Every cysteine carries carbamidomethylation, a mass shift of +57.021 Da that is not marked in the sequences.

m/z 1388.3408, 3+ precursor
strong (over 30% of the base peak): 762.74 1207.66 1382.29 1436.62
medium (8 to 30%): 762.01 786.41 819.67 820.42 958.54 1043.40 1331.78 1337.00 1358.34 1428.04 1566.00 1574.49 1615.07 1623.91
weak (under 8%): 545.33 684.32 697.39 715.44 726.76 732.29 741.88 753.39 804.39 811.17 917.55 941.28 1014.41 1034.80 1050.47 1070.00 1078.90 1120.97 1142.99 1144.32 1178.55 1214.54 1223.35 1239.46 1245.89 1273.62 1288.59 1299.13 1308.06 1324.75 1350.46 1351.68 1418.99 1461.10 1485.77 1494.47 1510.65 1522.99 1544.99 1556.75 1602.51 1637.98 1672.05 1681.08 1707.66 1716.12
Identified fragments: 697.39 (y6); 1522.99 (y14); 1637.98 (y15 +D); 819.67 (y15²⁺); 1043.40 (y20²⁺); 1602.51 (y31²⁺); 1273.62 (b12); 1436.62 (y28-H2O²⁺); 958.54 (y28-H2O³⁺ or y28-NH3³⁺); 1382.29 (p-H2O³⁺)
Match: M(ox)ADEEIAALVVDNGSGMCKAGFAGDDAPRAVFPSIVGRPR
Match confidence: 0.70
Close rivals: MADEEIAALVVDNGSGM(ox)CKAGFAGDDAPRAVFPSIVGRPR (confidence 0.20)
These differ only in where the modification sits.
Neutral mass: 4162.001 Da

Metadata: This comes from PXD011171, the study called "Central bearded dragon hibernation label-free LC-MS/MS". Biological source: Pogona vitticeps. Cleavage enzyme: trypsin. For these measurements the instrument was Orbitrap Fusion Lumos. Fragment m/z values are accurate only to about 0.5.